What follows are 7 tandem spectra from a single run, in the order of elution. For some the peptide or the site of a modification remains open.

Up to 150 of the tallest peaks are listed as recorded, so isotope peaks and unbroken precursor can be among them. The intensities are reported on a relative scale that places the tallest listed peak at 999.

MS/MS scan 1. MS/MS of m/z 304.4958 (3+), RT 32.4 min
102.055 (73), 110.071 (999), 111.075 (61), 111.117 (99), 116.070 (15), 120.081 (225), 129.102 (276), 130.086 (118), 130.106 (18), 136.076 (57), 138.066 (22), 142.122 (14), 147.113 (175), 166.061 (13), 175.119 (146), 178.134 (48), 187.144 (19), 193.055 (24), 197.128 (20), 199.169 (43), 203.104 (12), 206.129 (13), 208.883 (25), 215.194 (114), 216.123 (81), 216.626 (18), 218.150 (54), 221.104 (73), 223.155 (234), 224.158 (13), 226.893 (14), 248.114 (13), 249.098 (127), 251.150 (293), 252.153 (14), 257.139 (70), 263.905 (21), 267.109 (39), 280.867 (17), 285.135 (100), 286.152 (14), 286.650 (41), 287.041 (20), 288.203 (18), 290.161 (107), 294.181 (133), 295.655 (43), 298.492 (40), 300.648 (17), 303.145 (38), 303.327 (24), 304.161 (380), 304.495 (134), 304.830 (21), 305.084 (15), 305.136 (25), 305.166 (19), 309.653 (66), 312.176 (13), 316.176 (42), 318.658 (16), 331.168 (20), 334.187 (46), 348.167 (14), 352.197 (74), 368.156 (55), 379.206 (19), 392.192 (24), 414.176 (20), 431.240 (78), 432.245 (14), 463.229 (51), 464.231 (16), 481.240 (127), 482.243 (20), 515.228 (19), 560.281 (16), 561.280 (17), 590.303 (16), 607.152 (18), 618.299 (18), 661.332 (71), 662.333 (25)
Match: HLTEHFK (99%)
Molecular formula: C42H62N12O11
Ion assignments: E immonium at 102.055; H immonium at 110.071; H immonium 13C at 111.075; F immonium at 120.081; y(1)-H2O at 129.102; y(1)-NH3 at 130.086; y(1)-H2O 13C at 130.106; y(1) at 147.113; y(3)(2+) at 216.123; y(3)(2+) 13C at 216.626; a(2) at 223.155; a(2) 13C at 224.158; int EH-H2O at 249.098; b(2) at 251.150; b(2) 13C at 252.153; int HF-CO at 257.139; int EH at 267.109; int HF at 285.135; y(2) at 294.181; parent-H2O(3+) at 298.492; b(5)-H2O(2+) at 300.648; parent(3+) at 304.495; parent(3+) 13C at 304.830; parent(3+) 13C2 at 305.166; b(5)(2+) at 309.653; y(5)(2+) at 331.168; b(3)-H2O at 334.187; b(3) at 352.197; int TEH at 368.156; int EHF at 414.176; y(3) at 431.240; y(3) 13C at 432.245; b(4)-H2O at 463.229; b(4)-H2O 13C at 464.231; b(4) at 481.240; b(4) 13C at 482.243; int TEHF at 515.228; y(4) at 560.281; a(5) at 590.303; b(5) at 618.299; y(5) at 661.332; y(5) 13C at 662.333

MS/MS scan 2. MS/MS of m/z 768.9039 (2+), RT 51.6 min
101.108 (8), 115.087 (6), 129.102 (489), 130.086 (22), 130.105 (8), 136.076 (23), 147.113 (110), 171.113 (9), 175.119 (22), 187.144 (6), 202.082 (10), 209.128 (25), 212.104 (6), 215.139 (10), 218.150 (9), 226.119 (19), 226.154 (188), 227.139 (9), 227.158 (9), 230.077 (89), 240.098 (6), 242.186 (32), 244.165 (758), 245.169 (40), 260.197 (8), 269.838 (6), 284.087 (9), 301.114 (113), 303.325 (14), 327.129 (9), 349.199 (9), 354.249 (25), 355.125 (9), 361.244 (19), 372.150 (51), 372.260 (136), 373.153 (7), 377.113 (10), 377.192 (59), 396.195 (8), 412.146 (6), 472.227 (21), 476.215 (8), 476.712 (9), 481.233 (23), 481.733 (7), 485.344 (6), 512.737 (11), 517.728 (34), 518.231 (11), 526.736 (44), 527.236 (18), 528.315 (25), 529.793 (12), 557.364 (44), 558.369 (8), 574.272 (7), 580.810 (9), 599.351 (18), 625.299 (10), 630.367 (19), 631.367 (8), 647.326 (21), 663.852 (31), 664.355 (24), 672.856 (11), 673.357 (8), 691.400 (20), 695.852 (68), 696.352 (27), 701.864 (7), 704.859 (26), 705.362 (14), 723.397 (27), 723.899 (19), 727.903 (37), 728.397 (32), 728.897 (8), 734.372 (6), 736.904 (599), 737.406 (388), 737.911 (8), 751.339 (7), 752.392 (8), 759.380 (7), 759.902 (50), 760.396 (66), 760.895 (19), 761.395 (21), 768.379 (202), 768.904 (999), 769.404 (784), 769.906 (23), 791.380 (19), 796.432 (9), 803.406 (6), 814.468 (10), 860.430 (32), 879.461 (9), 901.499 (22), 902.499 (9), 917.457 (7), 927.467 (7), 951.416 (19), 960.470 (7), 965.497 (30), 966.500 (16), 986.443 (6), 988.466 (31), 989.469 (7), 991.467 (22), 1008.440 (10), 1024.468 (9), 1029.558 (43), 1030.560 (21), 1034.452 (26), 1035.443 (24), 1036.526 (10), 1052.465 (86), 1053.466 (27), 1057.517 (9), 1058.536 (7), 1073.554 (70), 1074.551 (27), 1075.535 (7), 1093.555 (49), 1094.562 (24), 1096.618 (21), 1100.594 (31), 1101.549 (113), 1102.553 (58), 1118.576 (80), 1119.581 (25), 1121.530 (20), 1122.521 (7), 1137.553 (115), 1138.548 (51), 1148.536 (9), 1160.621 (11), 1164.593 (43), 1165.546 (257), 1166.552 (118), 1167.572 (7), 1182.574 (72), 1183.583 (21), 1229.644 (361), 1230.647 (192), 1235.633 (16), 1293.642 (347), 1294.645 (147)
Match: YGRPM[+15.9949]LGC[+57.0215]TIKPK (98%)
Molecular formula: C67H113N19O18S2
Ion assignments: K immonium at 101.108; y(1)-H2O at 129.102; y(1)-NH3 at 130.086; y(1)-H2O 13C at 130.105; Y immonium at 136.076; y(1) at 147.113; y(2)-H2O at 226.154; y(2)-NH3 at 227.139; y(2)-H2O 13C at 227.158; y(2) at 244.165; y(2) 13C at 245.169; a(3) at 349.199; y(3)-H2O at 354.249; y(3) at 372.260; b(3) at 377.192; b(7)(2+) at 396.195; b(8)(2+) at 476.215; b(8)(2+) 13C at 476.712; y(4) at 485.344; b(9)-H2O(2+) at 517.728; b(9)-H2O(2+) 13C at 518.231; b(9)(2+) at 526.736; b(9)(2+) 13C at 527.236; b(10)-H2O(2+) at 574.272; y(10)(2+) at 580.810; b(11)(2+) at 647.326; b(12)(2+) at 695.852; b(12)(2+) 13C at 696.352; parent-CH4SO(2+) at 736.904; parent-CH4SO(2+) 13C at 737.406; parent-CH4SO(2+) 13C2 at 737.911; parent-H2O(2+) at 759.902; parent-NH3(2+) at 760.396; parent-NH3(2+) 13C at 760.895; parent-NH3(2+) 13C2 at 761.395; parent(2+) at 768.904; parent(2+) 13C at 769.404; parent(2+) 13C2 at 769.906; b(7) at 791.380; b(8) at 951.416; b(9)-CH4SO at 988.466; b(9)-CH4SO 13C at 989.469; a(9) at 1024.468; b(9)-H2O at 1034.452; b(9)-NH3 at 1035.443; b(9) at 1052.465; b(9) 13C at 1053.466; y(10)-CH4SO at 1096.618; b(10)-CH4SO at 1101.549; b(10)-CH4SO 13C at 1102.553; a(10) at 1137.553; a(10) 13C at 1138.548; y(10) at 1160.621; b(10) at 1165.546; b(10) 13C at 1166.552; b(11)-CH4SO at 1229.644; b(11)-CH4SO 13C at 1230.647; b(11) at 1293.642; b(11) 13C at 1294.645

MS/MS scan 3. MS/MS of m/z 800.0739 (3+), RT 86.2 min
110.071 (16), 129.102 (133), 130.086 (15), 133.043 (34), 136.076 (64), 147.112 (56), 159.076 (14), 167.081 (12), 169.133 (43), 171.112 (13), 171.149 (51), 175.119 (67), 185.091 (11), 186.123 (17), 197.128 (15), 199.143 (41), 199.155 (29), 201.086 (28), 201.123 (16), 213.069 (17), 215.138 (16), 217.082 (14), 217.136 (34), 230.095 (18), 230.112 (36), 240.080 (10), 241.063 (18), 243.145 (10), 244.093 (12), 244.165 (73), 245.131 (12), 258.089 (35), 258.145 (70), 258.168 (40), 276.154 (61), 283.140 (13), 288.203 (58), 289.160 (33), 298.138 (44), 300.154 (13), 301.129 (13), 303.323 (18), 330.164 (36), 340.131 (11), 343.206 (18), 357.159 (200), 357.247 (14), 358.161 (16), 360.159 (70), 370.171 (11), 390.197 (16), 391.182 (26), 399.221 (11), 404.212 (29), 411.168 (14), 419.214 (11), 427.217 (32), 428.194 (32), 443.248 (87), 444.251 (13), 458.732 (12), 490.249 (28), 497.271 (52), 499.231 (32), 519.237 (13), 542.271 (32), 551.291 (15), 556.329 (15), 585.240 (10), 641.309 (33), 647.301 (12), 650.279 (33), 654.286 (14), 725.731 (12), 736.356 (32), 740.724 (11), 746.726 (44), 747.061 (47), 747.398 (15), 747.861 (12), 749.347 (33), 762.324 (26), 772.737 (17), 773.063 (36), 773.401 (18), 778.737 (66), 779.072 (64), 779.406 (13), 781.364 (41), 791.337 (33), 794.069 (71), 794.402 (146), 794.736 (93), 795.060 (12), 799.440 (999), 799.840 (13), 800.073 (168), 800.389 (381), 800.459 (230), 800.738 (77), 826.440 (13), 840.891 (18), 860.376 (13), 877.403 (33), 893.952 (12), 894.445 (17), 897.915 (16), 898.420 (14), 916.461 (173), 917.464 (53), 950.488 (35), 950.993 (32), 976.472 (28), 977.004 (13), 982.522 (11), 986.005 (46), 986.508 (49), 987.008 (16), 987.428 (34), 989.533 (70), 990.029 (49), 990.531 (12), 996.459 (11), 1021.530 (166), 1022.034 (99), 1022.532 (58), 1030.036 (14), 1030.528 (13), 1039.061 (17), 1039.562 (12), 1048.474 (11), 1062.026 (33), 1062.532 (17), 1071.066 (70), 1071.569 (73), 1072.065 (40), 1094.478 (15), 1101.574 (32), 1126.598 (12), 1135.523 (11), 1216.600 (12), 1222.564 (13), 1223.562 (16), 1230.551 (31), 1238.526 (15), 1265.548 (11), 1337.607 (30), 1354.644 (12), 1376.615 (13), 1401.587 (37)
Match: C[+57.0215]PVAAIRPAM[+15.9949]VDGKPSLEVDEK (99%)
Molecular formula: C102H172N28O34S2
Ion assignments: y(1)-H2O at 129.102; y(1)-NH3 at 130.086; a(1) at 133.043; y(1) at 147.112; a(2) at 230.095; b(2)-H2O at 240.080; b(2) at 258.089; y(2)-H2O at 258.145; y(2) at 276.154; int SLE at 330.164; b(3) at 357.159; b(3) 13C at 358.161; y(3) at 391.182; int PSLE at 427.217; b(4) at 428.194; y(8)(2+) at 458.732; y(4) at 490.249; b(5) at 499.231; b(10)(2+) at 542.271; y(10)(2+) at 551.291; int PSLEVD at 641.309; y(21)(3+) at 746.726; y(21)(3+) 13C at 747.061; y(21)(3+) 13C2 at 747.398; parent-CH4SO(3+) at 778.737; parent-CH4SO(3+) 13C at 779.072; parent-CH4SO(3+) 13C2 at 779.406; parent-H2O(3+) at 794.069; parent-NH3(3+) at 794.402; parent-NH3(3+) 13C at 794.736; parent(3+) at 800.073; y(16)(2+) at 893.952; y(8) at 916.461; y(8) 13C at 917.464; y(17)(2+) at 950.488; y(17)(2+) 13C at 950.993; y(18)-H2O(2+) at 977.004; y(18)(2+) at 986.005; y(18)(2+) 13C at 986.508; y(18)(2+) 13C2 at 987.008; y(19)-CH4SO(2+) at 989.533; y(19)-CH4SO(2+) 13C at 990.029; y(19)-CH4SO(2+) 13C2 at 990.531; y(19)(2+) at 1021.530; y(19)(2+) 13C at 1022.034; y(19)(2+) 13C2 at 1022.532; y(20)-CH4SO(2+) at 1039.061; y(20)-CH4SO(2+) 13C at 1039.562; b(20)(2+) at 1062.026; b(20)(2+) 13C at 1062.532; y(20)(2+) at 1071.066; y(20)(2+) 13C at 1071.569; y(20)(2+) 13C2 at 1072.065; y(10) at 1101.574; y(11) at 1216.600; b(13) at 1354.644

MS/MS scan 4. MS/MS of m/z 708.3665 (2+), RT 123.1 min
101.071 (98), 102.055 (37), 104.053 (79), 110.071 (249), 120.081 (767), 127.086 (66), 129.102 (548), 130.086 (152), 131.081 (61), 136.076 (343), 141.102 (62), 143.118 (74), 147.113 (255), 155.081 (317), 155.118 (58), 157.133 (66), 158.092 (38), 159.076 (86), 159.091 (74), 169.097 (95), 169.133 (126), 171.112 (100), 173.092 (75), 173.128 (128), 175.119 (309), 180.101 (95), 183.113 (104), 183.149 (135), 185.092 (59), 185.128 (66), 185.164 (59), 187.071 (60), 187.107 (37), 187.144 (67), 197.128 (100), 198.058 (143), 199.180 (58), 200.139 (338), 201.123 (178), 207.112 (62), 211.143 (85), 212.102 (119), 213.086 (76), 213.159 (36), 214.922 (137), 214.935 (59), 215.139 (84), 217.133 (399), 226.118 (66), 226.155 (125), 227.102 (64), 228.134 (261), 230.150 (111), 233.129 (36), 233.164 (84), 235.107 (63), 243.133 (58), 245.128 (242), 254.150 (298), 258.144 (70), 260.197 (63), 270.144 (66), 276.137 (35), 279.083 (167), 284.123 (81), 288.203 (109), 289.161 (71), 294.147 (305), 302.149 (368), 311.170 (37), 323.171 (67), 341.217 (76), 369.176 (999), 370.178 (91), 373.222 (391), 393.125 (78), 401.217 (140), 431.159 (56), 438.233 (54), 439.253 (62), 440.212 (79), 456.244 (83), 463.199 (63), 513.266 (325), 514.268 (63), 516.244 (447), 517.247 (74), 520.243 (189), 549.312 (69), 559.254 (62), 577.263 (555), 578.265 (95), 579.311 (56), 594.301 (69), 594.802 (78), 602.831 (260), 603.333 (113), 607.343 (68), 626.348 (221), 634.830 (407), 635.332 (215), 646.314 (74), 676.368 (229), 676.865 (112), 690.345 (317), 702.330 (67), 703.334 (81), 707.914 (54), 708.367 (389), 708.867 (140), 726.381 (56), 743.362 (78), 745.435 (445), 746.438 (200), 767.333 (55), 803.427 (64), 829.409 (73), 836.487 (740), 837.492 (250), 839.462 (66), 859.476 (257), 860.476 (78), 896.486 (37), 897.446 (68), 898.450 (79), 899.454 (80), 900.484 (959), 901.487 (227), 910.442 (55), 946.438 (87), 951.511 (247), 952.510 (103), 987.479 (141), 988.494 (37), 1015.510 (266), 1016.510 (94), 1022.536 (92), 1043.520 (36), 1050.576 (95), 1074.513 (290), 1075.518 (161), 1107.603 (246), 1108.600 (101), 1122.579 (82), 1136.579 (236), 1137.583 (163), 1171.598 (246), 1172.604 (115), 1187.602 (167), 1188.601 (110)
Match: FPGVDPLLGPEM[+15.9949]K (50%); or FPGVDPILGPEM[+15.9949]K (50%)
Ion assignments for the first candidate: E immonium at 102.055; M immonium at 104.053; F immonium at 120.081; y(1)-H2O at 129.102; y(1)-NH3 at 130.086; y(1) at 147.113; a(2) at 217.133; y(2)-CH4SO at 230.150; b(2) at 245.128; int PGV at 254.150; y(2)-H2O at 276.137; int GPE at 284.123; y(2) at 294.147; b(3) at 302.149; int PGVD at 369.176; int PGVD 13C at 370.178; a(4) at 373.222; b(4) at 401.217; int GPEM[+15.9949] at 431.159; int DPLL at 439.253; y(4)-CH4SO at 456.244; y(5)-CH4SO at 513.266; y(5)-CH4SO 13C at 514.268; b(5) at 516.244; b(5) 13C at 517.247; y(4) at 520.243; y(5)-H2O at 559.254; y(5) at 577.263; y(5) 13C at 578.265; int PGVDPL at 579.311; y(12)-CH4SO(2+) at 602.831; y(12)-CH4SO(2+) 13C at 603.333; int PLLGPE at 607.343; y(6)-CH4SO at 626.348; y(12)(2+) at 634.830; y(12)(2+) 13C at 635.332; parent-CH4SO(2+) at 676.368; parent-CH4SO(2+) 13C at 676.865; y(6) at 690.345; parent(2+) at 708.367; parent(2+) 13C at 708.867; b(7) at 726.381; y(7) at 803.427; y(8)-CH4SO at 836.487; y(8)-CH4SO 13C at 837.492; b(8) at 839.462; b(9) at 896.486; y(8) at 900.484; y(8) 13C at 901.487; y(9)-CH4SO at 951.511; y(9)-CH4SO 13C at 952.510; y(9) at 1015.510; y(9) 13C at 1016.510; y(10)-CH4SO at 1050.576; y(11)-CH4SO at 1107.603; y(11)-CH4SO 13C at 1108.600; b(11) at 1122.579; y(11) at 1171.598; y(11) 13C at 1172.604

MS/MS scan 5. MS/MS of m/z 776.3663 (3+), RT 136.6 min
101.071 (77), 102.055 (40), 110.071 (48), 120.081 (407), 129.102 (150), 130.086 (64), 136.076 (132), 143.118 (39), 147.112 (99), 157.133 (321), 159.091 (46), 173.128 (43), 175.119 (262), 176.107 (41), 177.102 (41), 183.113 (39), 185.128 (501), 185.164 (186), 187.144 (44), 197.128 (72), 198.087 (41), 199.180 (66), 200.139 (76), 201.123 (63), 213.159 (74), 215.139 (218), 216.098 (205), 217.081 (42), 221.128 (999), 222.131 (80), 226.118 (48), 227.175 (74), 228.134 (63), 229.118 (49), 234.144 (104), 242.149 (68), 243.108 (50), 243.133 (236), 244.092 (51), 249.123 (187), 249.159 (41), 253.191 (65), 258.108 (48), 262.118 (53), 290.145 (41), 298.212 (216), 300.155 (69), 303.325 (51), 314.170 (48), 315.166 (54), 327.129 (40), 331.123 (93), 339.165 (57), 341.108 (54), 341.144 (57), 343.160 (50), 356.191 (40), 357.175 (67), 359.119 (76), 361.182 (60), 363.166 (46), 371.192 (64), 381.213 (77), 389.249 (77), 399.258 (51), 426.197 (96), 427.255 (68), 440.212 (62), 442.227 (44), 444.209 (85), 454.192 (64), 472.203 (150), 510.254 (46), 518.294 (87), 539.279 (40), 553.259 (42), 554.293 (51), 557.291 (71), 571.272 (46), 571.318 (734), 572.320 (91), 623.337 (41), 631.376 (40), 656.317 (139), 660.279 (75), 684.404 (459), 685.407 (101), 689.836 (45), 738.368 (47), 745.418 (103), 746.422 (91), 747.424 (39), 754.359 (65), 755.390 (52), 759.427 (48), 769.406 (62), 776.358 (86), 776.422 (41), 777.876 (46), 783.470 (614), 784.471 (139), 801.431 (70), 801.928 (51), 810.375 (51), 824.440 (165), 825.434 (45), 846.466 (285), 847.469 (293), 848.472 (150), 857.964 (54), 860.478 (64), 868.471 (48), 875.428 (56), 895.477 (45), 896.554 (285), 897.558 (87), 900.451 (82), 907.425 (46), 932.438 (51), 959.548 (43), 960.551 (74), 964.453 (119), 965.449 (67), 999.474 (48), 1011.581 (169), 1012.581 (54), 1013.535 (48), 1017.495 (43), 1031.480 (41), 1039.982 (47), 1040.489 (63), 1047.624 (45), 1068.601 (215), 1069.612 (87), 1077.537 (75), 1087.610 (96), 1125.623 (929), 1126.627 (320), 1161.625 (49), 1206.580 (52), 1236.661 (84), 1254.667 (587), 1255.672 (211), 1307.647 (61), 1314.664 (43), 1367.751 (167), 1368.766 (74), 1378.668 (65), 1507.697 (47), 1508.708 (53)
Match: TFNTDLQEATELGHM[+15.9949]LEFSK (99%)
Molecular formula: C101H155N25O36S
Ion assignments: Q immonium at 101.071; E immonium at 102.055; H immonium at 110.071; F immonium at 120.081; y(1)-H2O at 129.102; y(1)-NH3 at 130.086; y(1) at 147.112; a(2) at 221.128; a(2) 13C at 222.131; y(2) at 234.144; b(2) at 249.123; b(3) at 363.166; y(3) at 381.213; y(4) at 510.254; y(5) at 623.337; y(12)(2+) at 689.836; y(13)(2+) at 754.359; y(8)-CH4SO at 900.451; y(7) at 907.425; y(16)(2+) at 932.438; y(8) at 964.453; y(8) 13C at 965.449; y(9)-CH4SO at 1013.535; y(18)-NH3(2+) at 1031.480; y(18)(2+) at 1039.982; y(18)(2+) 13C at 1040.489; y(9) at 1077.537; y(10) at 1206.580; y(12)-CH4SO at 1314.664; y(12) at 1378.668; y(13) at 1507.697; y(13) 13C at 1508.708

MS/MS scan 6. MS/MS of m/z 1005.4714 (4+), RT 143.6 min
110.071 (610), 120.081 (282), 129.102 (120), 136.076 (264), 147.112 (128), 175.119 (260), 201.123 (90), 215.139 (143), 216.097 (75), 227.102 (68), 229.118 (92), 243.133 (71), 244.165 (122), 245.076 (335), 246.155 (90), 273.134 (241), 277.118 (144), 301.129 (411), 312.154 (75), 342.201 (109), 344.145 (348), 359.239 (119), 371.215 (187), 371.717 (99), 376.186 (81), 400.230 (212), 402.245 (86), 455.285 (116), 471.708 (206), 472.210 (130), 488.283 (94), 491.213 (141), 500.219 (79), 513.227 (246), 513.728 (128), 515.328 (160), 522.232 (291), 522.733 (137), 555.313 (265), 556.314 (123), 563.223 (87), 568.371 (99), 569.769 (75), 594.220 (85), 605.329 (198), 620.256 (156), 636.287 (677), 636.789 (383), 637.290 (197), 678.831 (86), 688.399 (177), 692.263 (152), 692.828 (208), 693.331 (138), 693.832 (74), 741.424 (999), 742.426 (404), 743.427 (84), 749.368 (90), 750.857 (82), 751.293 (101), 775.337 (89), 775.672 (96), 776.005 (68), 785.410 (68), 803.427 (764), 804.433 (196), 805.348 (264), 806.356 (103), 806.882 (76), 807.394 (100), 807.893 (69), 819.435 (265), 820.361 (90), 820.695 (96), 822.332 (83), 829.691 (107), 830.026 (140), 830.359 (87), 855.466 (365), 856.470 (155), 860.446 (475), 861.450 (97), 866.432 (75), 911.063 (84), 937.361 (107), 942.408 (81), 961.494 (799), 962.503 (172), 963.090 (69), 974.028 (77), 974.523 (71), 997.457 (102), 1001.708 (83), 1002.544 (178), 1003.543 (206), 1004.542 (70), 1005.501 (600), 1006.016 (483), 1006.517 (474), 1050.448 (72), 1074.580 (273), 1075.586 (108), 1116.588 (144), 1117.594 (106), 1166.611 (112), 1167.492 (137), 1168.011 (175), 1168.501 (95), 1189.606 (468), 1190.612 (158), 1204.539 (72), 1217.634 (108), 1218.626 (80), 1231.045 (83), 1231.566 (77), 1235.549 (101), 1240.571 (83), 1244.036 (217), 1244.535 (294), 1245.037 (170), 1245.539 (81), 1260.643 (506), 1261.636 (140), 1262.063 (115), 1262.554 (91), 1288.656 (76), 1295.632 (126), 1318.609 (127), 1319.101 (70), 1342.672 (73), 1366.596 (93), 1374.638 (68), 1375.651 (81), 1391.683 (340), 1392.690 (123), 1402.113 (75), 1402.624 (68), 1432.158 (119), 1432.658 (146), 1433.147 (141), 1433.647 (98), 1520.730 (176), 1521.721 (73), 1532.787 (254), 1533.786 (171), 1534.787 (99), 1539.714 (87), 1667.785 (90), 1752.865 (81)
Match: HYFDEIHTIDILDC[+57.0215]NAGDHGYPFATNFNPEINLR (99%)
Molecular formula: C180H256N48O56S
Ion assignments: H immonium at 110.071; F immonium at 120.081; Y immonium at 136.076; y(1) at 175.119; int ID-CO at 201.123; int TI at 215.139; int TN at 216.097; int PE at 227.102; int ID at 229.118; int EI at 243.133; int DE at 245.076; a(2) at 273.134; b(2) at 301.129; int IDI at 342.201; y(6)(2+) at 371.215; y(6)(2+) 13C at 371.717; y(3) at 402.245; int IDIL at 455.285; b(7)(2+) at 471.708; b(7)(2+) 13C at 472.210; b(8)-H2O(2+) at 513.227; b(8)-H2O(2+) 13C at 513.728; y(4) at 515.328; b(8)(2+) at 522.232; b(8)(2+) 13C at 522.733; b(4) at 563.223; b(9)-H2O(2+) at 569.769; b(10)(2+) at 636.287; b(10)(2+) 13C at 636.789; b(10)(2+) 13C2 at 637.290; b(5) at 692.263; b(11)(2+) at 692.828; b(11)(2+) 13C at 693.331; b(11)(2+) 13C2 at 693.832; y(6) at 741.424; y(6) 13C at 742.426; y(6) 13C2 at 743.427; b(12)(2+) at 749.368; b(20)(3+) at 775.337; b(20)(3+) 13C at 775.672; b(20)(3+) 13C2 at 776.005; b(6) at 805.348; b(6) 13C at 806.356; b(13)(2+) at 806.882; b(21)(3+) at 829.691; b(21)(3+) 13C at 830.026; b(21)(3+) 13C2 at 830.359; y(7) at 855.466; y(7) 13C at 856.470; b(23)(3+) at 911.063; b(7) at 942.408; y(8) at 1002.544; y(8) 13C at 1003.543; y(8) 13C2 at 1004.542; y(9) at 1116.588; y(9) 13C at 1117.594; y(10) at 1217.634; b(21)(2+) at 1244.036; b(21)(2+) 13C at 1244.535; b(21)(2+) 13C2 at 1245.037; b(21)(2+) 13C3 at 1245.539; y(11) at 1288.656; y(24)(2+) at 1374.638; y(25)(2+) at 1432.158; y(25)(2+) 13C at 1432.658; y(13) at 1532.787; y(13) 13C at 1533.786; y(13) 13C2 at 1534.787; y(15) at 1752.865

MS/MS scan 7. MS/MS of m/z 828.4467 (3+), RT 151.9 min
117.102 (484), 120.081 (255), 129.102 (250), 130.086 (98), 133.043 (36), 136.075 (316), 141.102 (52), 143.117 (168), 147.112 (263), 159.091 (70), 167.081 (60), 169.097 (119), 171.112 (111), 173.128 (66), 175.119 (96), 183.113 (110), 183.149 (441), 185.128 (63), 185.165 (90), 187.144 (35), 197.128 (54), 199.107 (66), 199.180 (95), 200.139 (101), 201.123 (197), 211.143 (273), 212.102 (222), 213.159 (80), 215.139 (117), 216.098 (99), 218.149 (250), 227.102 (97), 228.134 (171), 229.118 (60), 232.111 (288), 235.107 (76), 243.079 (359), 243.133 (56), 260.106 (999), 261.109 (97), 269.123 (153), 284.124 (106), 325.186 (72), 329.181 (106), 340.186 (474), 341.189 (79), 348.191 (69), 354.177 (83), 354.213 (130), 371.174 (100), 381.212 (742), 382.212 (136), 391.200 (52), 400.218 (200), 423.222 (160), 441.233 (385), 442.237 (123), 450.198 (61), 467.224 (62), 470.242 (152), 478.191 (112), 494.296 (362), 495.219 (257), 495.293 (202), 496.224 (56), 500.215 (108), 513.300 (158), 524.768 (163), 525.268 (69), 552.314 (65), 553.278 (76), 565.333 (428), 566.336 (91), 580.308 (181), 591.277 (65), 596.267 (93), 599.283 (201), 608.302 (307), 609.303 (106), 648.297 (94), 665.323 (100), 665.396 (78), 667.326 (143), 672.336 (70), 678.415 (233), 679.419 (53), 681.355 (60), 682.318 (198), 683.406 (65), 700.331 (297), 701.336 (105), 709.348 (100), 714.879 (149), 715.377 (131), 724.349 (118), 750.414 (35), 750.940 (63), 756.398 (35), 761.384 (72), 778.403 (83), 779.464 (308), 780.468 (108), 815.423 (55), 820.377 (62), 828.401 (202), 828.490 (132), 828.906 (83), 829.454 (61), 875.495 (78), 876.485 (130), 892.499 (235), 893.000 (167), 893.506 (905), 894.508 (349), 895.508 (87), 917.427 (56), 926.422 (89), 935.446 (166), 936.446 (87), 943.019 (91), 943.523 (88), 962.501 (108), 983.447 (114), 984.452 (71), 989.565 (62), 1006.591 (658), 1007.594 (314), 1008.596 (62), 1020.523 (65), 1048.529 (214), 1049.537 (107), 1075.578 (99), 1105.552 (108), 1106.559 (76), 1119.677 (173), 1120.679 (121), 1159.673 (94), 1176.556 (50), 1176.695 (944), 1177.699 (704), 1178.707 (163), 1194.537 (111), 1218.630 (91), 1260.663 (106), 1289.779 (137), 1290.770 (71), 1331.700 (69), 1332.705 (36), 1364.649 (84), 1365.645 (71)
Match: VC[+57.0215]PIETPEGPNIGLINTLAIYAK (99%)
Molecular formula: C112H183N27O34S
Ion assignments: y(1)-H2O at 129.102; y(1)-NH3 at 130.086; C(cam) immonium at 133.043; Y immonium at 136.075; int IG-CO at 143.117; y(1) at 147.112; int IG at 171.112; int PI-CO at 183.149; int LA at 185.128; int TL-CO at 187.144; int TL-H2O at 197.128; int TP at 199.107; y(2)-H2O at 200.139; y(2)-NH3 at 201.123; int PI at 211.143; int PN at 212.102; int TL at 215.139; int NT at 216.098; y(2) at 218.149; int PE at 227.102; int NI at 228.134; a(2) at 232.111; int YA at 235.107; int IE at 243.133; b(2) at 260.106; b(2) 13C at 261.109; int GPN at 269.123; int PEG at 284.124; int PNI at 325.186; int INT at 329.181; int PIE at 340.186; int PIE 13C at 341.189; int AIY at 348.191; int C[+57.0215]PI at 371.174; y(3) at 381.212; y(3) 13C at 382.212; int NTLA at 400.218; int PIET at 441.233; int PIET 13C at 442.237; b(4) at 470.242; y(4) at 494.296; int PEGPN at 495.219; int PNIGL at 495.293; int PEGPN 13C at 496.224; int C[+57.0215]PIE at 500.215; y(5) at 565.333; y(5) 13C at 566.336; b(5) at 599.283; int PEGPNI at 608.302; int PEGPNI 13C at 609.303; int PIETPE at 667.326; a(6) at 672.336; y(6) at 678.415; y(6) 13C at 679.419; b(6)-H2O at 682.318; b(6) at 700.331; b(6) 13C at 701.336; y(14)(2+) at 750.940; y(7) at 779.464; y(7) 13C at 780.468; y(8)-H2O at 875.495; y(8)-NH3 at 876.485; y(17)(2+) at 892.499; y(17)(2+) 13C at 893.000; y(8) at 893.506; y(8) 13C at 894.508; y(8) 13C2 at 895.508; b(8) at 926.422; y(18)(2+) at 943.019; y(18)(2+) 13C at 943.523; b(9) at 983.447; b(9) 13C at 984.452; y(9)-NH3 at 989.565; y(9) at 1006.591; y(9) 13C at 1007.594; y(9) 13C2 at 1008.596; y(10) at 1119.677; y(10) 13C at 1120.679; y(11)-NH3 at 1159.673; y(11) at 1176.695; y(11) 13C at 1177.699; y(11) 13C2 at 1178.707; b(11) at 1194.537; y(12) at 1289.779; b(13) at 1364.649; b(13) 13C at 1365.645

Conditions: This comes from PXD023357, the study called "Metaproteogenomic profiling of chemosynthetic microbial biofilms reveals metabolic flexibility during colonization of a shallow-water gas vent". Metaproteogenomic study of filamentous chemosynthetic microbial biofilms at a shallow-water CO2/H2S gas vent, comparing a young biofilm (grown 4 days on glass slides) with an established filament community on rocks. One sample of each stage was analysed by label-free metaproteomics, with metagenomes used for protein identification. The sample: organism: microbial mat metagenome (Epsilon- and Gammaproteobacteria); material: filamentous microbial biofilm; setting: shallow-water marine gas vent, about 3 m depth; extract: total protein, Laemmli buffer and urea, in-gel trypsin digest; method: label-free nanoLC-MS/MS, C18, Q Exactive HF, data-dependent acquisition. Cleaved with trypsin.